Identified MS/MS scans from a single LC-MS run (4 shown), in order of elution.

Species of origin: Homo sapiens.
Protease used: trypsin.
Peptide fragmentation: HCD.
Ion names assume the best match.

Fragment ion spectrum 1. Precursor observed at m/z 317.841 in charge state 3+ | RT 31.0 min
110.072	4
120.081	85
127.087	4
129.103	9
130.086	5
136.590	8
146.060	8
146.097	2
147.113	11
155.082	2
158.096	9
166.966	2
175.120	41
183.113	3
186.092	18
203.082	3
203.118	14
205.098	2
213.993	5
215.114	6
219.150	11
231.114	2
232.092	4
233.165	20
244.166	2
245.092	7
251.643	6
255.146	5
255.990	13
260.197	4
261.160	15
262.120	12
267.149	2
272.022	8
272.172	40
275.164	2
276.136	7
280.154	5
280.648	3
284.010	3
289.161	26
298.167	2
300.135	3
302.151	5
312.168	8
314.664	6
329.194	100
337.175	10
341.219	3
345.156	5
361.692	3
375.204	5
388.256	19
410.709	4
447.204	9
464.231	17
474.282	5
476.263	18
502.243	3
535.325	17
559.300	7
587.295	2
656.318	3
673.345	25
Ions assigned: 120.081 is imm. F; 127.087 is internal GP-CO; 136.590 is y2(2+); 155.082 is internal GP; 175.120 is y1; 205.098 is internal FG; 233.165 is a2; 255.146 is y2-NH3; 261.160 is b2; 262.120 is internal FN; 272.172 is y2; 280.154 is y5-H2O(2+); 280.648 is y5-NH3(2+); 289.161 is y5(2+); 302.151 is internal FGP; 312.168 is prec-NH3(3+); 329.194 is y3; 337.175 is y6-H2O(2+); 375.204 is b3; 410.709 is y7-H2O(2+); 476.263 is y4; 559.300 is y5-H2O; 673.345 is y6-H2O
Shortlist: {"IFNTFGPR": "99%"}

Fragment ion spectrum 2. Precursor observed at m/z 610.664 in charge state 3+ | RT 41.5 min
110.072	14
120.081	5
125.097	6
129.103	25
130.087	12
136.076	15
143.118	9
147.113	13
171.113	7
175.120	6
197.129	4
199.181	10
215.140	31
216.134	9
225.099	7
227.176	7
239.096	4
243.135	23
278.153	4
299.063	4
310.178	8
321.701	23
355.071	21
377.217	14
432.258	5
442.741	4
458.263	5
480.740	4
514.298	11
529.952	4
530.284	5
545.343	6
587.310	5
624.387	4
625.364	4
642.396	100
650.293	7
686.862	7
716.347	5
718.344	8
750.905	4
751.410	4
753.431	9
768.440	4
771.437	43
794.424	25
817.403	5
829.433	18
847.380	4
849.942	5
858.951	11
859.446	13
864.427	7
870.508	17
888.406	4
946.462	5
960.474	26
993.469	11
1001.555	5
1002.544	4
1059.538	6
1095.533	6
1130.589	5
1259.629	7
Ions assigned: 129.103 is y1-H2O; 130.087 is y1-NH3; 147.113 is y1; 215.140 is a2; 216.134 is internal SK; 243.135 is b2; 321.701 is y5(2+); 377.217 is y6-H2O(2+); 432.258 is y3; 458.263 is b4; 480.740 is b8(2+); 529.952 is y13(3+); 530.284 is y13(3+)+i; 545.343 is y4; 624.387 is y5-H2O; 625.364 is y5-NH3; 642.396 is y5; 686.862 is y11(2+); 750.905 is y12(2+); 751.410 is y12(2+)+i; 753.431 is y6-H2O; 771.437 is y6; 794.424 is y13(2+); 829.433 is b7; 849.942 is y14-H2O(2+); 858.951 is y14(2+); 859.446 is y14(2+)+i; 870.508 is y7; 960.474 is b8; 1001.555 is y8; 1059.538 is b9; 1130.589 is y9; 1259.629 is y10
Shortlist: {"IESKIEEMVEPLREK": "99%"}

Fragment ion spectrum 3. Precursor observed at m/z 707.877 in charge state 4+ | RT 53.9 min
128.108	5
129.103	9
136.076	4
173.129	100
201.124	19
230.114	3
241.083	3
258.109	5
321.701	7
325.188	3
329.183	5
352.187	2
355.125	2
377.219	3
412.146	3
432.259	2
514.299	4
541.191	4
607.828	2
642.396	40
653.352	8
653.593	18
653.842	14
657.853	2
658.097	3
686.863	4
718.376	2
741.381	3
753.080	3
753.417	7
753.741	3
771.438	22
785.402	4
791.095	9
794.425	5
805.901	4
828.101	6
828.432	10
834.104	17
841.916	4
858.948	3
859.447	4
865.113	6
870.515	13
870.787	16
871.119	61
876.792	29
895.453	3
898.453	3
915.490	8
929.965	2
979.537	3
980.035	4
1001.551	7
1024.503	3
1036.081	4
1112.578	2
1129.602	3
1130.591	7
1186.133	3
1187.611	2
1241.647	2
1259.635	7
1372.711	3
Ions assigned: 129.103 is y1-H2O; 173.129 is a2; 201.124 is b2; 230.114 is internal QE-CO; 258.109 is internal QE; 321.701 is y5(2+); 329.183 is b3; 377.219 is y6-H2O(2+); 432.259 is y3; 642.396 is y5; 686.863 is y11(2+); 753.080 is y19(3+); 753.417 is y19(3+)+i; 771.438 is y6; 791.095 is y20(3+); 794.425 is y13(2+); 834.104 is y21(3+); 858.948 is y14(2+); 859.447 is y14(2+)+i; 870.515 is y7; 876.792 is y22(3+); 915.490 is y15(2+); 979.537 is y16(2+); 980.035 is y16(2+)+i; 1001.551 is y8; 1036.081 is y17(2+); 1130.591 is y9; 1186.133 is y20(2+); 1241.647 is b11; 1259.635 is y10; 1372.711 is y11
Shortlist: {"SIQENGELKIESKIEEMVEPLREK": "99%"}

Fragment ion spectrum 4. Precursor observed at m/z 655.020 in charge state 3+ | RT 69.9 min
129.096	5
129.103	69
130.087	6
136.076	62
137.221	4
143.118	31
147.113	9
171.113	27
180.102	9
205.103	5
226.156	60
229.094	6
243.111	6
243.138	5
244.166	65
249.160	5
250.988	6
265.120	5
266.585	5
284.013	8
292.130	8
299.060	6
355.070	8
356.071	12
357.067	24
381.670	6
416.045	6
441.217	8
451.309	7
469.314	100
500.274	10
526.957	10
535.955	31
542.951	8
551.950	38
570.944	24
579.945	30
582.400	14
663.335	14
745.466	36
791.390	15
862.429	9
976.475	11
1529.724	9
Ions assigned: 129.103 is y1-H2O; 130.087 is y1-NH3; 136.076 is imm. Y; 147.113 is y1; 226.156 is y2-H2O; 229.094 is internal NN; 243.111 is internal NQ; 244.166 is y2; 292.130 is internal YQ; 469.314 is y4; 500.274 is b4; 582.400 is y5; 663.335 is b5; 745.466 is y6; 791.390 is b6; 862.429 is b7; 976.475 is b8
Shortlist: {"KELEYQANNQYIPKPK": "99%"}